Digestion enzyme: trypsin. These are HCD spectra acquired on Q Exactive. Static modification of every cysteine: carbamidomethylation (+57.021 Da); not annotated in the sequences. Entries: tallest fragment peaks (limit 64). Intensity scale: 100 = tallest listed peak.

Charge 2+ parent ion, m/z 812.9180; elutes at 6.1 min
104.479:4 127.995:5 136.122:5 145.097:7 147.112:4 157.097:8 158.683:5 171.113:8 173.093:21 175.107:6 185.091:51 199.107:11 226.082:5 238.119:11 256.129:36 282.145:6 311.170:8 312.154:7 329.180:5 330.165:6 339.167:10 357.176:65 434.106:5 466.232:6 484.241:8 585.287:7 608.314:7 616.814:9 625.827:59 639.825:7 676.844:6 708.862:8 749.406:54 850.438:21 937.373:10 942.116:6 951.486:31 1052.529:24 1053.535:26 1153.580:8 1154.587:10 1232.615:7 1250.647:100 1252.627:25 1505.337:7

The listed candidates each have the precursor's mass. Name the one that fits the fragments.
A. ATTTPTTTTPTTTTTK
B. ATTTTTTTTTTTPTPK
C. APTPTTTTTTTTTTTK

The peptide is ATTTPTTTTPTTTTTK (A). Matched b and y ions by option: 9 for A, 4 for B and 1 for C.

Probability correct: 0.99
Peaks accounted for: y12 at 1250.647, b4-H2O at 357.176, y12(2+) at 625.827, y7 at 749.406, b3-H2O at 256.129, y9 at 951.486, y10 13C at 1053.535, y10 at 1052.529, y8 at 850.438, b2 at 173.093, internal-TP at 199.107, y11 13C at 1154.587, y12-H2O(2+) at 616.814, y11 at 1153.580, internal-TP-CO at 171.113, a2 at 145.097, y12-H2O at 1232.615, y1 at 147.112